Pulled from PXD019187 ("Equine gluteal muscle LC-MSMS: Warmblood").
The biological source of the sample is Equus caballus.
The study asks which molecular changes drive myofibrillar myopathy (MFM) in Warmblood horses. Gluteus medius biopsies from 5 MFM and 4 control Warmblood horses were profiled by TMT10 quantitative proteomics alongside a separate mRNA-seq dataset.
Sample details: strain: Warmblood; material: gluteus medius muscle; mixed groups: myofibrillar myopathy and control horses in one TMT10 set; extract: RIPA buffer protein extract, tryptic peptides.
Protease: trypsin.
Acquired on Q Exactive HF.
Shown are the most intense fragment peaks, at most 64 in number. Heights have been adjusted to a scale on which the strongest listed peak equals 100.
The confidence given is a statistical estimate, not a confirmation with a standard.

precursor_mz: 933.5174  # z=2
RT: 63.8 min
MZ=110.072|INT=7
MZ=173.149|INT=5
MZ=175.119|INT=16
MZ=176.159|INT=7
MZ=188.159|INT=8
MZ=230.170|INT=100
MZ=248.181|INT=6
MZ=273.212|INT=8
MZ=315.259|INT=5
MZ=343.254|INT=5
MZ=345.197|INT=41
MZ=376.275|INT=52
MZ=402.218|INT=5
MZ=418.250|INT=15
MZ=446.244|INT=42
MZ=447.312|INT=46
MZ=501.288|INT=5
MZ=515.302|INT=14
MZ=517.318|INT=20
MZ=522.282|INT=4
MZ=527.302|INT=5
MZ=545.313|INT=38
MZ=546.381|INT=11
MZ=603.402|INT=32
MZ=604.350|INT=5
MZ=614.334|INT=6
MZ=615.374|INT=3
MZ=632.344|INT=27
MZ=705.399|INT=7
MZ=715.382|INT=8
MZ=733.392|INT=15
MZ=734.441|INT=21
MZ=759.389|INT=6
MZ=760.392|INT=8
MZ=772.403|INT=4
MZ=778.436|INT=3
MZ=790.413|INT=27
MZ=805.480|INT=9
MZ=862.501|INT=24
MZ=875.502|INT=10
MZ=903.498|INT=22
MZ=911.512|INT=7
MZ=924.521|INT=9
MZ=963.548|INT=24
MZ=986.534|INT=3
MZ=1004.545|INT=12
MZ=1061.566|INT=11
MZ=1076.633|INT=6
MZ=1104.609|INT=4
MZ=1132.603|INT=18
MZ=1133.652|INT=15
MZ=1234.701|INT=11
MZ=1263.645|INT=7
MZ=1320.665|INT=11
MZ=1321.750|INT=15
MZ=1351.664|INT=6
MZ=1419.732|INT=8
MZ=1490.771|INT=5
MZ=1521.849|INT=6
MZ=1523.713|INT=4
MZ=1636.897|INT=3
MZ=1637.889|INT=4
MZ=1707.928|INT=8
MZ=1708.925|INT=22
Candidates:
1. [TMT6plex]-DTVSTGLTGAMGVAK[TMT6plex], probability 99%
PTMs: a TMT 6/10/11-plex tag on the N-terminus and a TMT 6/10/11-plex tag on K15
Matched intensity: 80%
Bond coverage: 14 of 14
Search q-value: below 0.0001
Organism: Equus caballus
Order not shown by the fragments: none
Peak assignments:
MZ=110.072|INT=7 "unknown"
MZ=173.149|INT=5 "unknown"
MZ=175.119|INT=16 "unknown"
MZ=176.159|INT=7 "unknown"
MZ=188.159|INT=8 "unknown"
MZ=230.170|INT=100 "whole tag"
MZ=248.181|INT=6 "unknown"
MZ=273.212|INT=8 "unknown"
MZ=315.259|INT=5 "unknown"
MZ=343.254|INT=5 "unknown"
MZ=345.197|INT=41 "b1"
MZ=376.275|INT=52 "y1"
MZ=402.218|INT=5 "unknown"
MZ=418.250|INT=15 "a2"
MZ=446.244|INT=42 "b2"
MZ=447.312|INT=46 "y2"
MZ=501.288|INT=5 "unknown"
MZ=515.302|INT=14 "unknown"
MZ=517.318|INT=20 "a3"
MZ=522.282|INT=4 "unknown"
MZ=527.302|INT=5 "b3-H2O"
MZ=545.313|INT=38 "b3"
MZ=546.381|INT=11 "y3"
MZ=603.402|INT=32 "y4"
MZ=604.350|INT=5 "a4"
MZ=614.334|INT=6 "b4-H2O"
MZ=615.374|INT=3 "unknown"
MZ=632.344|INT=27 "b4"
MZ=705.399|INT=7 "a5"
MZ=715.382|INT=8 "b5-H2O"
MZ=733.392|INT=15 "b5"
MZ=734.441|INT=21 "y5"
MZ=759.389|INT=6 "unknown"
MZ=760.392|INT=8 "unknown"
MZ=772.403|INT=4 "b6-H2O"
MZ=778.436|INT=3 "unknown"
MZ=790.413|INT=27 "b6"
MZ=805.480|INT=9 "y6"
MZ=862.501|INT=24 "y7"
MZ=875.502|INT=10 "a7"
MZ=903.498|INT=22 "b7"
MZ=911.512|INT=7 "unknown"
MZ=924.521|INT=9 "precursor-H2O 2+"
MZ=963.548|INT=24 "y8"
MZ=986.534|INT=3 "b8-H2O"
MZ=1004.545|INT=12 "b8"
MZ=1061.566|INT=11 "b9"
MZ=1076.633|INT=6 "y9"
MZ=1104.609|INT=4 "a10"
MZ=1132.603|INT=18 "b10"
MZ=1133.652|INT=15 "y10"
MZ=1234.701|INT=11 "y11"
MZ=1263.645|INT=7 "b11"
MZ=1320.665|INT=11 "b12"
MZ=1321.750|INT=15 "unknown"
MZ=1351.664|INT=6 "unknown"
MZ=1419.732|INT=8 "b13"
MZ=1490.771|INT=5 "b14"
MZ=1521.849|INT=6 "y14"
MZ=1523.713|INT=4 "unknown"
MZ=1636.897|INT=3 "unknown"
MZ=1637.889|INT=4 "unknown"
MZ=1707.928|INT=8 "unknown"
MZ=1708.925|INT=22 "unknown"